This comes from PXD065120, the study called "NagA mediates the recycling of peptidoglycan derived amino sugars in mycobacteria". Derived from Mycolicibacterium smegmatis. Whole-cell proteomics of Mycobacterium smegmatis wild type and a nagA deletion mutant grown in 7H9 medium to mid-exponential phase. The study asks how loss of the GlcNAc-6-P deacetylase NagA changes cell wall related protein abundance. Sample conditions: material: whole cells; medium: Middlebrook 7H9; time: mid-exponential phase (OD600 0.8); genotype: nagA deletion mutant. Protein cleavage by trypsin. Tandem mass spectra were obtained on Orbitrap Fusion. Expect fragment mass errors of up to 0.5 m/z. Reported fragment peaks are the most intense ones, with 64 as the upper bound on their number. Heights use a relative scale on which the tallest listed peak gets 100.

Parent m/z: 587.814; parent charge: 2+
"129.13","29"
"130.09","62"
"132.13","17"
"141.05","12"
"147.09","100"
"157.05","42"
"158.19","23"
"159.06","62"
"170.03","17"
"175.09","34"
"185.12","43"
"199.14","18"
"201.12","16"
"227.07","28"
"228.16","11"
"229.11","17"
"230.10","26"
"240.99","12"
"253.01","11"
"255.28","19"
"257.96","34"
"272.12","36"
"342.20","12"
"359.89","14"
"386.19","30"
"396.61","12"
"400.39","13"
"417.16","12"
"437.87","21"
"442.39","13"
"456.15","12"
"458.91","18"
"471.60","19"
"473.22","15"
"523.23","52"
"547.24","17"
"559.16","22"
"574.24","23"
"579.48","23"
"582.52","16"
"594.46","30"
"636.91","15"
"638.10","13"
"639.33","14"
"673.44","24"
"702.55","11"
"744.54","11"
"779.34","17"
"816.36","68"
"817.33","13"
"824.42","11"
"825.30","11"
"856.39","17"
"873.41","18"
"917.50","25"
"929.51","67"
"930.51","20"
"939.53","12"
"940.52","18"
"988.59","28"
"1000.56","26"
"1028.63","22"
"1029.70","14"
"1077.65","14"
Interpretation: WASAREDLVK
ID confidence: high, 99%
Modifications: none
Explained intensity: 37%
Cleavages seen: 5 of 9
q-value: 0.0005
Protein: Fatty acid synthase (MSMEI_4637, I7GCU8)
Protein's organism: Mycolicibacterium smegmatis
Observed mass: 1173.613 Da
Stretches of unproven order: S3-D7
Fragment ions:
* 129.13 = y1-H2O
* 130.09 = y1-NH3
* 147.09 = y1
* 229.11 = y2-NH3
* 230.10 = a2
* 257.96 = b2
* 342.20 = y3-NH3
* 816.36 = b7
* 817.33 = b7 iso1
* 917.50 = y8
* 929.51 = b8
* 930.51 = b8 iso1
* 988.59 = y9
* 1000.56 = a9
* 1028.63 = b9
* 1029.70 = b9 iso1